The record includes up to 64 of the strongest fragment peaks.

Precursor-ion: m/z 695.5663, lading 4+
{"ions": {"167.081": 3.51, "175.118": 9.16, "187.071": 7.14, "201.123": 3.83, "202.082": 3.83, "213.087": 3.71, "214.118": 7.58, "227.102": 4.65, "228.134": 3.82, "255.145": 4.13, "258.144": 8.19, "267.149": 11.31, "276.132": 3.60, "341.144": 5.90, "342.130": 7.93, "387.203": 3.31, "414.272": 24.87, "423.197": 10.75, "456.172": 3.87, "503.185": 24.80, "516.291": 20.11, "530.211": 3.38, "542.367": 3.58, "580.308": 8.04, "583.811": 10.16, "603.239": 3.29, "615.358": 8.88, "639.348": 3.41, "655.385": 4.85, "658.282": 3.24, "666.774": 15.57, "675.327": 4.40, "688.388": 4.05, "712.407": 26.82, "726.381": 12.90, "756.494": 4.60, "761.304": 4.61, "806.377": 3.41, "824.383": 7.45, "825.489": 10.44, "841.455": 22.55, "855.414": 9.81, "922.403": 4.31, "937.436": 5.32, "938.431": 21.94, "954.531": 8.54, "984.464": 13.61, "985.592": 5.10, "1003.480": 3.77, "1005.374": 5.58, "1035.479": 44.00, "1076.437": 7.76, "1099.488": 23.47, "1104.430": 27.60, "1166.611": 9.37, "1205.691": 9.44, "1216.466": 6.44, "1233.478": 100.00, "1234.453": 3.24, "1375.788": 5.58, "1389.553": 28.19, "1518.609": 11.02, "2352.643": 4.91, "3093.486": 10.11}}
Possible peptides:
1. NDQEHHEDVEVGELLPNEDGTFQK (prob. 0.90)
Modified residues: none; Theoretical neutral mass: 2778.2369 Da; Backbone bonds with an ion: 11 of 23; Residues whose order the peaks leave open: N1-H6, E7-D8, E18-D19, G20-K24
Peaks accounted for: y5+ 580.308, y7+ 824.383, y8+ 938.431, y9+ 1035.479, b6+ 761.304, b8+ 1005.374, b8++ 503.185, b9+ 1104.430, b10+ 1233.478, b11++ 666.774, b12+ 1389.553, b13+ 1518.609, y2-NH3+ 258.144, y7-H2O+ 806.377, b10-NH3+ 1216.466, a2+ 202.082, a9+ 1076.437, internal GE 187.071, internal FQ 276.132, internal PNE 341.144, internal PNED 456.172

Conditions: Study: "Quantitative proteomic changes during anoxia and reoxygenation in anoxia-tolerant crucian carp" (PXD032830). Sample details: organism: Carassius carassius. The peptides result from digestion with trypsin. Measurements were performed with Q Exactive as the instrument.